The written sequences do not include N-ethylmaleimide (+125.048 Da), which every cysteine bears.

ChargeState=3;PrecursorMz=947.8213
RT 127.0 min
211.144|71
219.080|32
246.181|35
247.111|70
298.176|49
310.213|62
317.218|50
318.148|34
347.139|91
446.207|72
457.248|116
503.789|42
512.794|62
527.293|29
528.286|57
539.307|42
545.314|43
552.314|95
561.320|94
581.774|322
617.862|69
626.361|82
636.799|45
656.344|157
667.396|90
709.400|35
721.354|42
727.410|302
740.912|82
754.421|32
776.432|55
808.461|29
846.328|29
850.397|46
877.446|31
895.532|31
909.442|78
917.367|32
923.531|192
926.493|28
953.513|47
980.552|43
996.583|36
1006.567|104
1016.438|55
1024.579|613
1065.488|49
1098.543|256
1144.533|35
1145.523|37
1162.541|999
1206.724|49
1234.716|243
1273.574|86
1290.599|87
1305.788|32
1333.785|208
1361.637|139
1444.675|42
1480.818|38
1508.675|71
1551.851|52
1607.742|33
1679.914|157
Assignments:
y(2)	246.18
y(3)	317.22
y(6)	721.35
y(7)	850.40
y(9)	1065.49
y(10)	1162.54
y(10) 2+	581.77
y(11)	1290.60
y(12)	1361.64
y(13)	1508.68
y(14)	1607.74
y(16) 2+	909.44
b(4)	527.29
b(5)	626.36
b(6)	727.41
b(8)	923.53
b(9)	1024.58
b(9) 2+	512.79
b(10) 2+	561.32
b(11)	1234.72
b(11) 2+	617.86
b(12)	1333.79
b(12) 2+	667.40
b(13)	1480.82
b(13) 2+	740.91
b(14)	1551.85
b(14) 2+	776.43
b(15)	1679.91
y(10)-CH4SO	1098.54
y(10)-H2O	1144.53
y(10)-NH3	1145.52
y(11)-NH3	1273.57
y(11)-H2O 2+	636.80
y(13)-CH4SO	1444.68
y(16)-CH4SO 2+	877.45
b(6)-H2O	709.40
b(9)-H2O	1006.57
b(9)-H2O 2+	503.79
b(10)-H2O 2+	552.31
a(8)	895.53
a(9)	996.58
a(11)	1206.72
a(12)	1305.79
precursor-CH4SO 3+	926.49
internal-PI	211.14
internal-M(+15.99)A	219.08
internal-VM(+15.99)	247.11
internal-VTP	298.18
internal-PIV	310.21
internal-VM(+15.99)A	318.15
internal-M(+15.99)AQ	347.14
internal-VM(+15.99)AQ	446.21
internal-PIVM(+15.99)	457.25
internal-PIVM(+15.99)A	528.29
internal-PIVM(+15.99)AQ	656.34
Putative peptide: RQLEVTPVTPIVM(+15.99)AQPSQEM(+15.99)EQAVK [secure, 99%]
Bonds covered: 16 of 24
From protein: E3 SUMO-protein ligase RanBP2 (Nup358, A0A0B4K7J2)
Protein positions: 840-864
Species: Drosophila melanogaster
Order not shown by the fragments: R1-E4, P7-V8, S17-Q18, M20-Q22, V24-K25

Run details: The material is from Drosophila melanogaster. Recorded for this sample: strain: S2R+; material: cells; genotype: control knockdown (lacZ dsRNA). The proteins had been digested by trypsin. Which instrument and fragmentation? Q Exactive Plus and HCD.